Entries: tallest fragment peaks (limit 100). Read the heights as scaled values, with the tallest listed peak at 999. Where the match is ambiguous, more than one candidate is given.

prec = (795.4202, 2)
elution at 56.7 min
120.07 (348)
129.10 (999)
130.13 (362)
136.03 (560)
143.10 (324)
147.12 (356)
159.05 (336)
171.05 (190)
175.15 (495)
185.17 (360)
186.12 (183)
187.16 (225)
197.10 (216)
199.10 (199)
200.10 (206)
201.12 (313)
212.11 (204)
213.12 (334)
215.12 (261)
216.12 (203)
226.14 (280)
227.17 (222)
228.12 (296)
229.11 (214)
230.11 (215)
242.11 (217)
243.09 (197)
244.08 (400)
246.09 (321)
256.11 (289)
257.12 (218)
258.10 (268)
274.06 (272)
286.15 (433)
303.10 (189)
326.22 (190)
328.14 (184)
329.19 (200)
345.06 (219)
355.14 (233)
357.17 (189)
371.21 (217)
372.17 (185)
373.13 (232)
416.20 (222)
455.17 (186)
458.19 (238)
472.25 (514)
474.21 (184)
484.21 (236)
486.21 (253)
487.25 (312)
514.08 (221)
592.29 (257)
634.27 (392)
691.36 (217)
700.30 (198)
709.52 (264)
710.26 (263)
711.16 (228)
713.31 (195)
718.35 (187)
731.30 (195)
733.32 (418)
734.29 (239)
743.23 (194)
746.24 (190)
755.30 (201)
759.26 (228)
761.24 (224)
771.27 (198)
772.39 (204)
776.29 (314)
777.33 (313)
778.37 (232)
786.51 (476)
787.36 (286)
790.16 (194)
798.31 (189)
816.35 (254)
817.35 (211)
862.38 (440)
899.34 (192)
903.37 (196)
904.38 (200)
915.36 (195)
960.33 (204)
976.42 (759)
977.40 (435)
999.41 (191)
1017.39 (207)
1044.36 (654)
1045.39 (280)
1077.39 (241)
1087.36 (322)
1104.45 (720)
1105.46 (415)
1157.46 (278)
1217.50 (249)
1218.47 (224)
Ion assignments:
immonium F 120.07
y(1) 175.15
b(2) 244.08
y(2) 303.10
a(3) 345.06
b(3)-H2O 355.14
b(3) 373.13
y(3) 416.20
a(4) 458.19
b(4) 486.21
y(4) 487.25
y(5) 634.27
b(6)-H2O 710.26
y(12)++ 731.30
y(6) 733.32
y(6) isotope 734.29
precursor-H2O++ 786.51
y(7) 862.38
y(8) 976.42
y(8) isotope 977.40
y(9) 1104.45
y(9) isotope 1105.46
b(10)-NH3 1157.46
y(10) 1217.50
y(10) isotope 1218.47
Sequences that fit:
1. KDELQNEVFALQR (0.99)
Modified residues: none
Elemental formula: C69H112N20O23
Precursor mass error: +3.1 ppm
Matched intensity: 31%
Bond coverage: 12 of 12
Observed mass: 1588.826 Da
Residues the ladder does not order: none

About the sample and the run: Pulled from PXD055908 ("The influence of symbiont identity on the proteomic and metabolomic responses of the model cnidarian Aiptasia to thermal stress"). The sample was prepared from Exaiptasia diaphana. Recorded for this sample: material: host tissue fraction (symbionts removed). The proteins were cleaved with trypsin. Instrument: Orbitrap Fusion Lumos; fragmentation: HCD. The fragment scans are low resolution (about ±0.5 m/z).